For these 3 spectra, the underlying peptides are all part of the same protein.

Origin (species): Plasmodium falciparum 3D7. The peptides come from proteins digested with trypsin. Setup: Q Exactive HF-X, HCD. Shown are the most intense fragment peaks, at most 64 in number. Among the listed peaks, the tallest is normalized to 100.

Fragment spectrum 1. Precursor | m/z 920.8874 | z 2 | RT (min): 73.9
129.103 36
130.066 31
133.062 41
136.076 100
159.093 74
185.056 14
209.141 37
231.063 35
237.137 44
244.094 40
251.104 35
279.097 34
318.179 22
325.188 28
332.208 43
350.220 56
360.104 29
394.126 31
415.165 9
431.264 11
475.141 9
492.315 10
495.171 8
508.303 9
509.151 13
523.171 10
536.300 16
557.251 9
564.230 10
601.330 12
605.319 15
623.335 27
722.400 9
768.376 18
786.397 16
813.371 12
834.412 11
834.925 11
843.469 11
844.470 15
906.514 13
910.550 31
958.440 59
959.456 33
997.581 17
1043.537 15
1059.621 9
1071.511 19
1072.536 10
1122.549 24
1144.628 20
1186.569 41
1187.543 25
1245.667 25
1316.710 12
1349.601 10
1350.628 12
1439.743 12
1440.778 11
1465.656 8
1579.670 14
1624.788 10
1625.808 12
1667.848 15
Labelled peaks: [(133.062, "y1 +N"), (237.137, "b2 +HV"), (350.220, "b3 +I"), (536.300, "b4 +W"), (623.335, "b5 +S"), (786.397, "b6 +Y"), (958.440, "b8 +GD"), (1071.511, "b9 +I"), (1186.569, "b10 +D"), (1349.601, "b11 +Y"), (1579.670, "b13 +DD"), (244.094, "y2-H2O"), (360.104, "y3-NH3"), (332.208, "b3-H2O"), (605.319, "b5-H2O"), (768.376, "b6-H2O"), (209.141, "a2"), (508.303, "a4"), (1043.537, "a9"), (231.063, "DD internal"), (251.104, "SY internal"), (279.097, "DY internal"), (394.126, "DYD internal"), (509.151, "DYDD internal"), (523.171, "YDDE internal"), (136.076, "immonium Y"), (159.093, "immonium W")]
Leading candidate: HVIWSYGDIDYDDEN
Probability correct: 0.99

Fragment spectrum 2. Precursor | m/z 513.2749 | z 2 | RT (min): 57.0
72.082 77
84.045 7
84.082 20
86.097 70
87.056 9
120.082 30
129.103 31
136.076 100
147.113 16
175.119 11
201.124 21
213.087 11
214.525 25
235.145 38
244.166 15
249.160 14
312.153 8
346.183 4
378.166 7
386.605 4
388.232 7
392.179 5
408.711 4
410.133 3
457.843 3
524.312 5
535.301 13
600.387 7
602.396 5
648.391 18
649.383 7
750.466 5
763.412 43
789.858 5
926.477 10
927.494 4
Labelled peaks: [(175.119, "y1 +R"), (388.232, "y3 +VN"), (535.301, "y4 +F"), (648.391, "y5 +L"), (763.412, "y6 +D"), (926.477, "y7 +Y"), (378.166, "b3 +VYD"), (235.145, "a2"), (72.082, "immonium V"), (86.097, "immonium L/I"), (87.056, "immonium N"), (120.082, "immonium F"), (136.076, "immonium Y")]
Leading candidate: VYDLFVNR
Probability correct: 0.99

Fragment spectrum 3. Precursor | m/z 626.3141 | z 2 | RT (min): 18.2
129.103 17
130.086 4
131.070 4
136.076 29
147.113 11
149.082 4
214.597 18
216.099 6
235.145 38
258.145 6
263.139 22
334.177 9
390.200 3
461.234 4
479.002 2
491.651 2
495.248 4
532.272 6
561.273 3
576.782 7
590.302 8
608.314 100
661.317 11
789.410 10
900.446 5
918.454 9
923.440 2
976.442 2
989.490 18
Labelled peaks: [(147.113, "y1 +K"), (390.200, "y3 +NE"), (461.234, "y4 +A"), (532.272, "y5 +A"), (661.317, "y6 +E"), (789.410, "y7 +K"), (918.454, "y8 +E"), (989.490, "y9 +A"), (495.248, "y9²⁺"), (576.782, "y10²⁺ +Y"), (263.139, "b2 +VY"), (334.177, "b3 +A"), (129.103, "y1-H2O"), (130.086, "y1-NH3"), (258.145, "y2-H2O"), (900.446, "y8-H2O"), (235.145, "a2"), (136.076, "immonium Y")]
Leading candidate: VYAEKEAANEK
Probability correct: 0.99

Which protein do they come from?
Tudor staphylococcal nuclease (PF3D7_1136300, Q8II01).

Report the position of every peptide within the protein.
VYDLFVNR (162-169), VYAEKEAANEK (186-196), HVIWSYGDIDYDDEN (1084-1098).

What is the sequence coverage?
34 of 1098 amino acid residues (3%).